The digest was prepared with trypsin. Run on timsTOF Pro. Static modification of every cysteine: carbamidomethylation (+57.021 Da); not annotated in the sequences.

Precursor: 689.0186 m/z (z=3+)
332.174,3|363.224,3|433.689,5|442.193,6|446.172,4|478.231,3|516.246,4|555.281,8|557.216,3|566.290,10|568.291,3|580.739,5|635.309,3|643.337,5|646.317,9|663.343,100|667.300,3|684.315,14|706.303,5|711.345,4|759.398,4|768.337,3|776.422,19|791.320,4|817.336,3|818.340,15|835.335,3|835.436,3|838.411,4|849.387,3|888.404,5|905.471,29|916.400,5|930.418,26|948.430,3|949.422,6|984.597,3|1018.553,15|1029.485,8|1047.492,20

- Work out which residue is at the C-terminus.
  Arginine (R).

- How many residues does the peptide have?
  The peptide has 17 residues.

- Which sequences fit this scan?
  - LPSEQEYTVLELPYLDR (99%)

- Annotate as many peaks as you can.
  - y5^2+, 332.174
- int PSEQ, 442.193
- b5, 555.281
- y4, 566.290
- y5-NH3, 646.317
- y5, 663.343
- b6, 684.315
- y6-NH3, 759.398
- y6, 776.422
- y7, 905.471
- b8-H2O, 930.418
- b8, 948.430
- y8, 1018.553
- b9-H2O, 1029.485
- b9, 1047.492

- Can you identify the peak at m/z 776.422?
  The ion y6 accounts for m/z 776.422: the last 6 residues (LPYLDR), charge 1+.